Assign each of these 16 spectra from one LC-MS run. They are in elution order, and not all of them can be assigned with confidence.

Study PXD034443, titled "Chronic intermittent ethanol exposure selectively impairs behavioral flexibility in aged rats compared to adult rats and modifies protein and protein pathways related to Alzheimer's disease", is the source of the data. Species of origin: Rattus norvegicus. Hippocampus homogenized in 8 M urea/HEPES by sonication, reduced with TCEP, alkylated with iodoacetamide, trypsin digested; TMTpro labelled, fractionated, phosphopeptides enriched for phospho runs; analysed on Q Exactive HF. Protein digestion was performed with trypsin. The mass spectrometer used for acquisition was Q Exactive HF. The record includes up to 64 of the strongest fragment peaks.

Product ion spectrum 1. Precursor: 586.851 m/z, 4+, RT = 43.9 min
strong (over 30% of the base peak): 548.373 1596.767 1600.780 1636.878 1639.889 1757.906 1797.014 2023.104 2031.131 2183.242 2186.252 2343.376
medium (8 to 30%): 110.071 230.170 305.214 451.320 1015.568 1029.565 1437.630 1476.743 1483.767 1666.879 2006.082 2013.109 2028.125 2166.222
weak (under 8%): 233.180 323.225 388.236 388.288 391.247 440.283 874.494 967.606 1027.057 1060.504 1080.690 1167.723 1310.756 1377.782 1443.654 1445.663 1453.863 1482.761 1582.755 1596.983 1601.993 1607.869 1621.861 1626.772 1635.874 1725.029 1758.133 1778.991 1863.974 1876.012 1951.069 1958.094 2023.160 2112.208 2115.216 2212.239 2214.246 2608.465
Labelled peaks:
- cleaved tag, 305.21
- y1, 451.32
- y2, 548.37
- y5, 874.49
- b3, 967.61
- b4, 1080.69
- b5, 1167.72
- y9, 1377.78
- b7-NH3, 1453.86
- y11, 1607.87
- b10-H2O, 1778.99
- b10, 1797.01
ID: [+304.2071]-K[+304.2071]TEISFRPNDPK[+304.2071] (confidence 0.99)

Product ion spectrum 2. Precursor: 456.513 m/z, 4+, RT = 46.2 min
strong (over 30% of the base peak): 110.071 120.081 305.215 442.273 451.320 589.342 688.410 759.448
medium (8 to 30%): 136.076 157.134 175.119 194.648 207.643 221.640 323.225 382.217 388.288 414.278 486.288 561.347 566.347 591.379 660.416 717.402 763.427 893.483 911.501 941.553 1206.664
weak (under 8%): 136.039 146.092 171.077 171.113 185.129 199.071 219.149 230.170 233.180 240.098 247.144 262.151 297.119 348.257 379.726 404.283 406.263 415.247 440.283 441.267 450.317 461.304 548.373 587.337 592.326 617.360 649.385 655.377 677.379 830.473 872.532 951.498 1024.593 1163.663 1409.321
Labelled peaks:
- imm(H), 110.07
- imm(F), 120.08
- AL-CO internal, 157.13
- T[-18.0106]D-CO internal, 171.08
- VA internal, 171.11
- AL internal, 185.13
- T[-18.0106]D internal, 199.07
- FV-CO internal, 219.15
- b1 2+, 221.64
- FV internal, 247.14
- cleaved tag, 305.22
- y4 2+, 382.22
- a1, 414.28
- b1, 442.27
- y1, 451.32
- a2, 561.35
- y2, 566.35
- b2, 589.34
- y3, 649.39
- a3, 660.42
- b3, 688.41
- b4, 759.45
- y4, 763.43
- b5, 872.53
- b6-H2O, 941.55
- y6, 951.50
ID: [+304.2071]-HFVALSTNT[-18.0106]DK[+304.2071] (confidence 0.75); else [+304.2071]-HFVALS[-18.0106]TNTDK[+304.2071] (confidence 0.05); else [+304.2071]-HFVALST[-18.0106]NTDK[+304.2071] (confidence 0.05)

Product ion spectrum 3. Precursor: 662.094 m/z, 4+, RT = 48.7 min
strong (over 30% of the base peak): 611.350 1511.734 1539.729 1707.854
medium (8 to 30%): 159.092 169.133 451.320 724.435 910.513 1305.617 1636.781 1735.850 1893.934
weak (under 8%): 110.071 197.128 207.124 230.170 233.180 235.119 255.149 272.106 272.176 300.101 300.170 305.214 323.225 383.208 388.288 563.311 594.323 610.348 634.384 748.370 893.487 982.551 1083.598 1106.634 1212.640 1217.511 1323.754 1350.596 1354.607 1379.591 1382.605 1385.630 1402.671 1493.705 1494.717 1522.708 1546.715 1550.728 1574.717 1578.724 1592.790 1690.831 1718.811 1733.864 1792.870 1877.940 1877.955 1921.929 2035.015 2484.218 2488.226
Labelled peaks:
- imm(H), 110.07
- imm(W), 159.09
- PV-CO internal, 169.13
- PV internal, 197.13
- PH-CO internal, 207.12
- PH internal, 235.12
- WL-CO internal, 272.18
- WL internal, 300.17
- cleaved tag, 305.21
- PVW internal, 383.21
- y1, 451.32
- y2-NH3, 594.32
- y2, 611.35
- y3, 724.44
- y4-NH3, 893.49
- y4, 910.51
- y6, 1106.63
- b9, 1305.62
- b10, 1402.67
- a11, 1511.73
- b11-NH3, 1522.71
- b11, 1539.73
- b12, 1636.78
- a13, 1707.85
- b13-NH3, 1718.81
- b13, 1735.85
- a14, 1893.93
- b14, 1921.93
- b15, 2035.02
ID: [+304.2071]-C[+57.0215]GVETSNN[-17.0265]RPHPVWLC[+57.0215]K[+304.2071] (confidence 0.35); else [+304.2071]-C[+57.0215]GVETSN[-17.0265]NRPHPVWLC[+57.0215]K[+304.2071] (confidence 0.35)

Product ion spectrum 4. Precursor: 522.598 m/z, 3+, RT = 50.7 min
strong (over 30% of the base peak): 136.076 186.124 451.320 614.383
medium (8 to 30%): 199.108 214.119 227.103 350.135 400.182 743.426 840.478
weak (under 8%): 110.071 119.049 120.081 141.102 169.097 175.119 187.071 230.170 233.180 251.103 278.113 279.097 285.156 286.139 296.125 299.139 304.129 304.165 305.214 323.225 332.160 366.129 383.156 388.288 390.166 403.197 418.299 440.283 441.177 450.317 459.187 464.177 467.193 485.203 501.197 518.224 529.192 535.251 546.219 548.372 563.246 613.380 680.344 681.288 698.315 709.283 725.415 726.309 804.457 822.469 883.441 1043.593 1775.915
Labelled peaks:
- imm(Y), 136.08
- a2, 186.12
- AD internal, 187.07
- PE-CO internal, 199.11
- b2, 214.12
- PE internal, 227.10
- DY-CO internal, 251.10
- DY internal, 279.10
- b3, 285.16
- VAD internal, 286.14
- cleaved tag, 305.21
- ADY internal, 350.14
- b4-NH3, 383.16
- YPE internal, 390.17
- b4, 400.18
- y1, 451.32
- a5, 535.25
- b5-NH3, 546.22
- b5, 563.25
- y2, 614.38
- a6, 698.32
- b6-NH3, 709.28
- y3-H2O, 725.42
- b6, 726.31
- y3, 743.43
- y4-H2O, 822.47
- y4, 840.48
ID: NVADYYPEYK[+304.2071] (confidence 0.99)

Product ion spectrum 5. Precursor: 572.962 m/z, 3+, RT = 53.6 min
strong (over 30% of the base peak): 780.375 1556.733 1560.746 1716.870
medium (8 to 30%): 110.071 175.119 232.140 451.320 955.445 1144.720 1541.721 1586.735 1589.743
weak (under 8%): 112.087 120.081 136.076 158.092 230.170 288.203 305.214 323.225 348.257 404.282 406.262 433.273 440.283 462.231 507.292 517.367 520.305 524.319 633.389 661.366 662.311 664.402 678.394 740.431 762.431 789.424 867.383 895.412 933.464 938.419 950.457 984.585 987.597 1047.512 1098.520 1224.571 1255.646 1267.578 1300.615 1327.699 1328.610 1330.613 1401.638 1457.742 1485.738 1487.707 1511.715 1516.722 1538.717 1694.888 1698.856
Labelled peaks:
- imm(R-NH3), 112.09
- y1-NH3, 158.09
- y1, 175.12
- y2, 232.14
- cleaved tag, 305.21
- b1, 433.27
- y4, 462.23
- b2, 520.31
- b3, 633.39
- y6, 662.31
- y9, 933.46
- b9, 1255.65
- y12-NH3, 1267.58
- a11, 1457.74
- b11, 1485.74
- precursor, 1716.87
ID: [+304.2071]-QSLEASLAETEGR with a sodium ion in place of a proton (+21.982 Da) (unlocalised) (confidence 0.40)

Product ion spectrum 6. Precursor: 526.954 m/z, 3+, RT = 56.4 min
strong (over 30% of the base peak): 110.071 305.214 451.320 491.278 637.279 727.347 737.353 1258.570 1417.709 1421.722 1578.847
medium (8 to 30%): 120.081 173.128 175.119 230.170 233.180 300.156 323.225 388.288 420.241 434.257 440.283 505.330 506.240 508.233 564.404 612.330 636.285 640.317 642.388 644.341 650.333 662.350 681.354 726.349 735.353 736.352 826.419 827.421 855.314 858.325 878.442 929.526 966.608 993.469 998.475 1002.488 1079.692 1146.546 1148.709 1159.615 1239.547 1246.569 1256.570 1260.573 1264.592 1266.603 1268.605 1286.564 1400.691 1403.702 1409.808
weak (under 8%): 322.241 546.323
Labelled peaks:
- cleaved tag, 305.21
- b1, 420.24
- y1, 451.32
- y2, 564.40
- b3, 650.33
- b5, 878.44
- y5, 929.53
- y7, 1159.62
- precursor, 1578.85
ID: [+304.2071]-DTEIDDLK[+304.2071], carrying a sodium ion in place of a proton (+21.982 Da) at an undetermined site (confidence 0.40)

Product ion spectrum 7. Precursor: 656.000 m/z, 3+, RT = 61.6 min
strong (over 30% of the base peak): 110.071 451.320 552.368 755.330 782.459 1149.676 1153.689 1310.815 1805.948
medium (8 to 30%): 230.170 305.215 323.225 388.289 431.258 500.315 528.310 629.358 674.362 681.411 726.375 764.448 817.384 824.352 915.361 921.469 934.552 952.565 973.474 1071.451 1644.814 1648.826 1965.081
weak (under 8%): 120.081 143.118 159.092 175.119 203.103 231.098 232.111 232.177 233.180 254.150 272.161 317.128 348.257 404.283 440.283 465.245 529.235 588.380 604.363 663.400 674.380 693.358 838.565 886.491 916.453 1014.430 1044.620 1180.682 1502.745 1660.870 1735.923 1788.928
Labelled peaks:
- GLT-H2O internal, 254.15
- GLT internal, 272.16
- cleaved tag, 305.22
- C[+57.0215]VG internal, 317.13
- b2-H3PO4, 431.26
- y1, 451.32
- b3-H3PO4, 528.31
- b2, 529.24
- y2, 552.37
- y3-H2O, 663.40
- y3, 681.41
- b4, 755.33
- y4-H2O, 764.45
- y4, 782.46
- b5-H3PO4, 817.38
- b5, 915.36
- b6-H3PO4, 916.45
- y6-H2O, 934.55
- y6, 952.57
- b7-H3PO4, 973.47
- b6, 1014.43
- b7, 1071.45
ID: [+304.2071]-GS[+79.9663]PEC[+57.0215]VGLTETK[+304.2071] (confidence 0.99)

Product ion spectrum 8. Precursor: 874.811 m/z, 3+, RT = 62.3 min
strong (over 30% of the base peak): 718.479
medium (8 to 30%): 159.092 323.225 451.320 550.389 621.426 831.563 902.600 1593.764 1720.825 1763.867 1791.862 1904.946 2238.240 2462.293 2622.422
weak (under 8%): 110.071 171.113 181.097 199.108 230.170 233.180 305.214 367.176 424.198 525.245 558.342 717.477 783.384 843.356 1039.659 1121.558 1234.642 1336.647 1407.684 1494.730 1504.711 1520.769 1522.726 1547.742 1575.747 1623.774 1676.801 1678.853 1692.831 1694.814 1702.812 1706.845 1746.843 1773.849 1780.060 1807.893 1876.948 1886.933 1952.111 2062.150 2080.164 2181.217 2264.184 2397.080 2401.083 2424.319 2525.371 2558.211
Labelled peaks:
- imm(H), 110.07
- imm(W), 159.09
- AV internal, 171.11
- cleaved tag, 305.21
- y1, 451.32
- y2, 550.39
- y3, 621.43
- y4, 718.48
- y5, 831.56
- y6, 902.60
- y7, 1039.66
- a13, 1692.83
- b13-H2O, 1702.81
- b13, 1720.83
- a14, 1763.87
- b14-H2O, 1773.85
- b14, 1791.86
- a15, 1876.95
- b15-H2O, 1886.93
- b15, 1904.95
- precursor, 2622.42
ID: [+304.2071]-PTWGTQGDFSTTHALPAVK[+304.2071] (confidence 0.90)

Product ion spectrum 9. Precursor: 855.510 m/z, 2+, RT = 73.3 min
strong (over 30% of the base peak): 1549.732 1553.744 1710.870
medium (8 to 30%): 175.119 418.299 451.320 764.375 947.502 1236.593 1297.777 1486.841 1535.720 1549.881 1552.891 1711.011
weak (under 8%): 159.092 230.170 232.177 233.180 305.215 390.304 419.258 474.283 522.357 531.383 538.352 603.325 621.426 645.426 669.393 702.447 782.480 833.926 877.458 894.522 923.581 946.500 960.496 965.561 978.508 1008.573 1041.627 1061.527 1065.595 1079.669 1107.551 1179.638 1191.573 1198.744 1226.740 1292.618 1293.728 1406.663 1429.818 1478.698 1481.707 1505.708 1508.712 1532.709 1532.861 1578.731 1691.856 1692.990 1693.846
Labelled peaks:
- cleaved tag, 305.22
- a1, 390.30
- b1, 418.30
- y1, 451.32
- b2, 531.38
- y2, 538.35
- b3, 645.43
- y3, 669.39
- b4, 702.45
- y4, 782.48
- y6, 1008.57
- b7, 1041.63
- y7, 1065.60
- y8, 1179.64
ID: [+304.2071]-LINGPEIMSK[+304.2071] (confidence 0.90)

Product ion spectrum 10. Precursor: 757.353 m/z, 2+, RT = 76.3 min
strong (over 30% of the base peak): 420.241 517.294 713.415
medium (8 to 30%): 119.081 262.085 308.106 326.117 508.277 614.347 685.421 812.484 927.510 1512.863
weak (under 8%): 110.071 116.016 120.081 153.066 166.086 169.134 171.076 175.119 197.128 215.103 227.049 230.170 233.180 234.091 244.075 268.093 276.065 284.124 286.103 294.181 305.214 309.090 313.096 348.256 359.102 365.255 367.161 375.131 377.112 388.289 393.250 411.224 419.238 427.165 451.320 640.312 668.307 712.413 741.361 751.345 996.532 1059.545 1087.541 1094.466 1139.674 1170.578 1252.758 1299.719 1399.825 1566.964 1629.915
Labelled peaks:
- imm(F), 120.08
- y1, 166.09
- PV-CO internal, 169.13
- PV internal, 197.13
- VD internal, 215.10
- C[+57.0215]T-CO internal, 234.09
- C[+57.0215]T-H2O internal, 244.08
- C[+57.0215]T internal, 262.09
- DC[+57.0215] internal, 276.07
- PPV internal, 294.18
- cleaved tag, 305.21
- y2-H2O, 308.11
- y2, 326.12
- DC[+57.0215]T-H2O internal, 359.10
- VDC[+57.0215] internal, 375.13
- DC[+57.0215]T internal, 377.11
- PPVV internal, 393.25
- PVVD internal, 411.22
- b1, 420.24
- y3, 427.17
- PPVVD internal, 508.28
- b2, 517.29
- b3, 614.35
- PPVVDC[+57.0215] internal, 668.31
- a4, 685.42
- b4, 713.42
- b5, 812.48
- b6, 927.51
- a7, 1059.55
- b7, 1087.54
- y9, 1094.47
- b8-H2O, 1170.58
ID: [+304.2071]-DPPVVDC[+57.0215]TC[+57.0215]F (confidence 0.99)

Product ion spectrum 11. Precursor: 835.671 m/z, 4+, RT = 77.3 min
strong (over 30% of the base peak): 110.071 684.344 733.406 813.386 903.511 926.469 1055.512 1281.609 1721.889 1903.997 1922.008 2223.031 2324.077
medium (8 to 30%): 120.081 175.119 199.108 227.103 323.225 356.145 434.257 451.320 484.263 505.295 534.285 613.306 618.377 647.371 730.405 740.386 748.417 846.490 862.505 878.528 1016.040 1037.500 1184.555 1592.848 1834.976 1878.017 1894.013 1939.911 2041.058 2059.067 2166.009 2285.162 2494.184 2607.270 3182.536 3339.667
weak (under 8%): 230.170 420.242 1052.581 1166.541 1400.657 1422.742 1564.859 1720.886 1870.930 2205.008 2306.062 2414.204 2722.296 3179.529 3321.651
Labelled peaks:
- imm(H), 110.07
- y1, 175.12
- PE-CO internal, 199.11
- PE internal, 227.10
- PEE internal, 356.15
- b1, 434.26
- y4, 484.26
- b2, 505.30
- y5, 613.31
- b3, 618.38
- y6, 684.34
- b4, 733.41
- y7, 813.39
- b5, 846.49
- b6, 903.51
- y8, 926.47
- y9-H2O, 1037.50
- y9, 1055.51
- y10-H2O, 1166.54
- y10, 1184.56
- y11, 1281.61
- y12-H2O, 1400.66
- b11, 1422.74
- a13, 1564.86
- b13, 1592.85
- b14, 1721.89
- b15, 1834.98
- a16, 1894.01
- b16-H2O, 1904.00
- b16, 1922.01
- b17-H2O, 2041.06
- b17, 2059.07
- y19, 2166.01
- y20-H2O, 2205.01
- y20, 2223.03
- b19, 2285.16
- y21-H2O, 2306.06
- y21, 2324.08
- b20, 2414.20
- y23, 2494.18
- y24, 2607.27
- y25, 2722.30
- precursor, 3339.67
ID: [+304.2071]-EALDLGITGPEGIEISHPEELEAEATHR and a sodium ion in place of a proton (+21.982 Da), position not fixed by the fragments (confidence 0.90)

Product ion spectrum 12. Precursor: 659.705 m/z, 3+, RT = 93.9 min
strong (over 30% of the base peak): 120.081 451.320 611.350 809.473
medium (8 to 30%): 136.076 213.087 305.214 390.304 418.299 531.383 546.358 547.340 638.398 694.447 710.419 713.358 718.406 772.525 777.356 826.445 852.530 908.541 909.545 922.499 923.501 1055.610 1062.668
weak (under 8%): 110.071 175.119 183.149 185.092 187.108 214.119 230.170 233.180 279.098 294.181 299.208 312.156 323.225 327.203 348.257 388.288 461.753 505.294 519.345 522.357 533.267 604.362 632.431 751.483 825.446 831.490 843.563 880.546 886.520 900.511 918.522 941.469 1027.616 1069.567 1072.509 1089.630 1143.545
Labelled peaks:
- imm(F), 120.08
- imm(Y), 136.08
- PD-CO internal, 185.09
- PD internal, 213.09
- YD internal, 279.10
- cleaved tag, 305.21
- PDV internal, 312.16
- a1, 390.30
- b1, 418.30
- y1, 451.32
- y5 2+, 461.75
- b2, 531.38
- y2, 611.35
- b3, 694.45
- y3, 710.42
- b4, 809.47
- y4, 825.45
- a5, 880.55
- b5, 908.54
- y5, 922.50
- a6, 1027.62
- b6, 1055.61
- y6, 1069.57
ID: [+304.2071]-ILYDVFPDVC[+57.0215]K[+304.2071] (confidence 0.99)

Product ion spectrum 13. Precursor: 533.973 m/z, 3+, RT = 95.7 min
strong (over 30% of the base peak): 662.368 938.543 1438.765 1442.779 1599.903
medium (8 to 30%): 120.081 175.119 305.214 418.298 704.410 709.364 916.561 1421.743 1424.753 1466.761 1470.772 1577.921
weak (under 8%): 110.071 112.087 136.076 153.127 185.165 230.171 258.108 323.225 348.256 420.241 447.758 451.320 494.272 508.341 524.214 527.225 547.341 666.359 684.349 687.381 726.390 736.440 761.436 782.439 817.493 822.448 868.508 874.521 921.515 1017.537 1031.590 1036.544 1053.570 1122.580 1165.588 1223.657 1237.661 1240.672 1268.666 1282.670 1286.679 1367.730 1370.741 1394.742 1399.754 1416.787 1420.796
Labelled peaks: no assignments
ID: unassigned

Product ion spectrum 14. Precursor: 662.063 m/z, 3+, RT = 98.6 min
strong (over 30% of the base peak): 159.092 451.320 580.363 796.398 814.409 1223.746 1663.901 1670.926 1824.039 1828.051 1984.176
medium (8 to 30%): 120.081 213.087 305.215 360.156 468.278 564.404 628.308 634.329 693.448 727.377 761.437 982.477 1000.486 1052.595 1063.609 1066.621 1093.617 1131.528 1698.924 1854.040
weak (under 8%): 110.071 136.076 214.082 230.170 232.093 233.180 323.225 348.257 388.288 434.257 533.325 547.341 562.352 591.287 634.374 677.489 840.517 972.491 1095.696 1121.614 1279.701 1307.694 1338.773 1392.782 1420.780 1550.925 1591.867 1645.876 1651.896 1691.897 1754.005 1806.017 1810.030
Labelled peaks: no assignments
ID: unknown

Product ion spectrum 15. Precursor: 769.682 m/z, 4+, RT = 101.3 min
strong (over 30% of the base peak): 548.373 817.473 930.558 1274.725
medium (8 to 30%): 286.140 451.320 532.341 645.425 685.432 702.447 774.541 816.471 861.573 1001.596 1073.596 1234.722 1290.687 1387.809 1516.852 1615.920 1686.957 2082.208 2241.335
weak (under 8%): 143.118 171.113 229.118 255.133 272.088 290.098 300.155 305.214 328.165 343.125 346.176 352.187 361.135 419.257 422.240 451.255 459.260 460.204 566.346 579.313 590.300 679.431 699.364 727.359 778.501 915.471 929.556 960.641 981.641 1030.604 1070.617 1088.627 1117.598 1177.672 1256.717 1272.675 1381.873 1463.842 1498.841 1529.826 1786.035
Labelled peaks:
- GL-CO internal, 143.12
- GL internal, 171.11
- DL internal, 229.12
- SSD-H2O internal, 272.09
- LGD internal, 286.14
- SSD internal, 290.10
- DLA internal, 300.16
- cleaved tag, 305.21
- PFT-H2O internal, 328.17
- PFT internal, 346.18
- ASSD internal, 361.14
- b2, 419.26
- y1, 451.32
- LPFT internal, 459.26
- b3, 532.34
- y2, 548.37
- PFTLM internal, 590.30
- b4, 645.43
- y3, 685.43
- b5, 702.45
- PFTLMH internal, 727.36
- y4, 816.47
- b6, 817.47
- y5, 929.56
- b7, 930.56
- b8, 1001.60
- y6, 1030.60
- b9-H2O, 1070.62
- b9, 1088.63
- y7, 1177.67
- y8-H2O, 1256.72
- y8, 1274.73
- b11, 1290.69
- y9, 1387.81
- y10-H2O, 1498.84
- y10, 1516.85
- y11, 1615.92
- y12, 1686.96
- y13, 1786.04
ID: [+304.2071]-GGLLGDLASSDVAVELPFTLMHPK[+304.2071] (confidence 0.99)

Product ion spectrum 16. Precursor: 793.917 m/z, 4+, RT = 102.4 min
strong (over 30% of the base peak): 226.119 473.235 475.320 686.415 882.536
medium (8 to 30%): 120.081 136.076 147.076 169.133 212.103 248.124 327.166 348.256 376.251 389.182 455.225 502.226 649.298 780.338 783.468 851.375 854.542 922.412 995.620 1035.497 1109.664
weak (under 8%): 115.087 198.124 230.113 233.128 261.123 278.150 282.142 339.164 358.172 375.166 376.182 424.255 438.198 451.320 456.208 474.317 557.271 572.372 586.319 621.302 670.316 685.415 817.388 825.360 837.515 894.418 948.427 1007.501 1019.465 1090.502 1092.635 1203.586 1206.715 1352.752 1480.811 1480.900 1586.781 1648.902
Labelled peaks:
- imm(F), 120.08
- imm(Y), 136.08
- y1, 147.08
- QP-CO internal, 198.12
- PN internal, 212.10
- QP internal, 226.12
- y2-H2O, 230.11
- PY-CO internal, 233.13
- y2, 248.12
- PY internal, 261.12
- PPS internal, 282.14
- PQT internal, 327.17
- PPSG internal, 339.16
- a1, 348.26
- y3-H2O, 358.17
- NPY internal, 375.17
- y3, 376.18
- b1, 376.25
- PYQ internal, 389.18
- NPVI internal, 424.26
- y4-H2O, 455.23
- y4-NH3, 456.21
- y4, 473.24
- b2, 475.32
- PPSGY internal, 502.23
- PYQPA internal, 557.27
- b3, 572.37
- y5, 586.32
- PPSGYF internal, 649.30
- b4, 686.42
- b5, 783.47
- a6, 854.54
- b6, 882.54
- b7, 995.62
- b8-NH3, 1092.64
- b8, 1109.66
- b9, 1206.72
- b10-NH3, 1352.75
- b11-NH3, 1480.81
- b13-NH3, 1648.90
ID: [+304.2071]-AVPNPVINPYQPAPPSGYFMAAIPQTQ (confidence 0.99)